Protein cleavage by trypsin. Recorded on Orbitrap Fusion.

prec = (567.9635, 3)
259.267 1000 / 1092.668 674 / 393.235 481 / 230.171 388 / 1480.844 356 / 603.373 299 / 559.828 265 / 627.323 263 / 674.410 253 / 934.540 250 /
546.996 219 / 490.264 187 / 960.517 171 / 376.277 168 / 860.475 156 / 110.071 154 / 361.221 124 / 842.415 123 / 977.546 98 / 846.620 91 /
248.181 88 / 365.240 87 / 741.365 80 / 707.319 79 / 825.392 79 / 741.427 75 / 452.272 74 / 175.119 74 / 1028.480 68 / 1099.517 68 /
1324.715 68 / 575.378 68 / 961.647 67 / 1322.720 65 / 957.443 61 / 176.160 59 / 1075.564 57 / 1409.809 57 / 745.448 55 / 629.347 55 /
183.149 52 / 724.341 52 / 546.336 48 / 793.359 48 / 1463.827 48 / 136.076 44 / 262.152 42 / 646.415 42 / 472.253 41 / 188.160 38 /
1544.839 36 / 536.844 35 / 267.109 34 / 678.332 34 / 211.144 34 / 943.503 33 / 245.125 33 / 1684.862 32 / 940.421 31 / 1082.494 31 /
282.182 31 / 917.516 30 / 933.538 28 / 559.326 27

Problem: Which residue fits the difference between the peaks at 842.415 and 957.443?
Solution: The distance between the peaks is 115.028, which fits the residue mass of aspartate (D), 115.027.

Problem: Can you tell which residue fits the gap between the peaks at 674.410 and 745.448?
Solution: The match is alanine (A): gap 71.038, residue mass 71.037.

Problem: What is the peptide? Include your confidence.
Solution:
#1 (tmt)-YPLAADTNHEVSR - 99%

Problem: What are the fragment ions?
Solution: {"H immonium": 110.071, "Y immonium": 136.076, "y1": 175.119, "tag ion": 230.171, "y2-NH3": 245.125, "y2": 262.152, "int. PLA": 282.182, "y3": 361.221, "a1": 365.240, "b1": 393.235, "y4-H2O": 472.253, "y4": 490.264, "a3": 575.378, "b3": 603.373, "y5": 627.323, "a4": 646.415, "b4": 674.410, "y6-NH3": 724.341, "y6": 741.365, "b5": 745.448, "y7-NH3": 825.392, "y7": 842.415, "b6": 860.475, "y8-NH3": 940.421, "b7-H2O": 943.503, "y8": 957.443, "y9": 1028.480, "b8": 1075.564, "y10-NH3": 1082.494, "y10": 1099.517}

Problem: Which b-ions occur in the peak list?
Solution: b1, b3, b4, b5, b6 and b8.

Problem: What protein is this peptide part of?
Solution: Putative peroxiredoxin YkuU (ykuU, O34564), residues 102 to 114.